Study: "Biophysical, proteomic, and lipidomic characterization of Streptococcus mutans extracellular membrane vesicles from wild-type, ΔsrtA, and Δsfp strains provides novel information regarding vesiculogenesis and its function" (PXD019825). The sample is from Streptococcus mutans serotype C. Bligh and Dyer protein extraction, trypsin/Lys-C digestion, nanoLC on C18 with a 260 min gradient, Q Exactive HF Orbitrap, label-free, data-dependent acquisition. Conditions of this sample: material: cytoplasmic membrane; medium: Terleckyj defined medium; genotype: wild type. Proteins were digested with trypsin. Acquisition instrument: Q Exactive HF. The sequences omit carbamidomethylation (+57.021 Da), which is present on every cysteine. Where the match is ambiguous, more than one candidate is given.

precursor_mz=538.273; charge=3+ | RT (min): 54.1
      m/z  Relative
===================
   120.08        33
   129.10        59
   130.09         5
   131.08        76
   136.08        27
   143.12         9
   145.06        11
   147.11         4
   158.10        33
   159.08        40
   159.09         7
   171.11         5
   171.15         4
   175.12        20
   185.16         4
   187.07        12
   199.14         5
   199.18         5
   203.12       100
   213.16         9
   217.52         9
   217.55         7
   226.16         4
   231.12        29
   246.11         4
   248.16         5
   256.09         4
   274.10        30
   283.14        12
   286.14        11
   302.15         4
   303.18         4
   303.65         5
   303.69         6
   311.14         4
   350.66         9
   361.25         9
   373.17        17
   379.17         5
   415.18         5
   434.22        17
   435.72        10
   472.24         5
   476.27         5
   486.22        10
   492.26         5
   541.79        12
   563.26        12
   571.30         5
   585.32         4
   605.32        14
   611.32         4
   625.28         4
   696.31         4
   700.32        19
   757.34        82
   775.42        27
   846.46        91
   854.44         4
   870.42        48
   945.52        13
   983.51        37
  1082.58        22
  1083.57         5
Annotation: 175.12 is y1; 303.18 is y3; 434.22 is y4; 563.26 is y5; 700.32 is y6; 350.66 is y6^2+; 757.34 is y7; 379.17 is y7^2+; 870.42 is y8; 435.72 is y8^2+; 983.51 is y9; 492.26 is y9^2+; 1082.58 is y10; 541.79 is y10^2+; 159.08 is b2; 246.11 is b3; 131.08 is a2; 256.09 is SGE-H2O internal; 274.10 is SGE internal; 286.14 is GEV internal; 373.17 is SGEV internal
Interpretation: SASGEVVLIGHEMGAR 99%
Modified residues: none
Molecular formula: C67H113N21O23S
Theoretical neutral mass: 1611.8039 Da
Explained intensity: 44%
Backbone bonds with an ion: 11 of 15
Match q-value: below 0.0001
Precursor neutral mass: 1611.797 Da
Order taken from the database: S1-A2, G4-V6, G14-A15
Probably co-isolated: MVAGLEDITK (2+), giving 147.11 is y1; 231.12 is b2; 248.16 is y2; 302.15 is b3; 361.25 is y3; 476.27 is y4; 605.32 is y5; 775.42 is y7; 846.46 is y8